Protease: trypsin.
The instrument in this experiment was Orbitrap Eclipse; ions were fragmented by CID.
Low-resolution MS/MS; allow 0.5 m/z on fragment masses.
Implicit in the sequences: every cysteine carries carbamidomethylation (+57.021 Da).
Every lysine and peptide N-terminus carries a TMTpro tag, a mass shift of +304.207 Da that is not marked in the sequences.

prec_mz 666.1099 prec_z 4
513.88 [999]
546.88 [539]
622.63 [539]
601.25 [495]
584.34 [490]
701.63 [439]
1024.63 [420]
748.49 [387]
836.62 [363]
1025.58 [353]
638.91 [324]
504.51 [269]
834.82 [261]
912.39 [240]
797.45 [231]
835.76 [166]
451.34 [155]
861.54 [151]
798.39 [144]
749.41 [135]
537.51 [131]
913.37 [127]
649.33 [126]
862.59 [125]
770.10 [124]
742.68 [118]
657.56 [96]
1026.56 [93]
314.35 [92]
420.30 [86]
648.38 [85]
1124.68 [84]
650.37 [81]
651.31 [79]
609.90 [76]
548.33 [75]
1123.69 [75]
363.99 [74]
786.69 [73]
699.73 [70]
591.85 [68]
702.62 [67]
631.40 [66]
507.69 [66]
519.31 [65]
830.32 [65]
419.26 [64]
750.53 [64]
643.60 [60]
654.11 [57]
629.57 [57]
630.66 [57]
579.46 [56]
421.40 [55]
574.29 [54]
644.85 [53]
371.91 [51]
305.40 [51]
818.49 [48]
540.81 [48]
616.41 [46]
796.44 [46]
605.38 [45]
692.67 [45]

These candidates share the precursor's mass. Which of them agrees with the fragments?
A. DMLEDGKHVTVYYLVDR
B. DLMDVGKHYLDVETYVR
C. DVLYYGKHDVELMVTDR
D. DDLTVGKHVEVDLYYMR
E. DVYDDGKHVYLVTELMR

E, peptide DVYDDGKHVYLVTELMR.

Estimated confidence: 99%
Matched peaks: 513.88 b8+++ | 546.88 b9+++ | 622.63 y13+++ | 601.25 b10+++ | 584.34 y12+++ | 701.63 b7++ | 1024.63 y8+ | 748.49 y6+ | 638.91 b11+++ | 912.39 b5+ | 797.45 b4+ | 861.54 y7+ | 798.39 b4+ 13C | 749.41 y6+ 13C | 913.37 b5+ 13C | 649.33 y5+ | 770.10 b8++ | 420.30 b1+ | 548.33 y4+ | 1123.69 y9+ | 519.31 b2+ | 419.26 y3+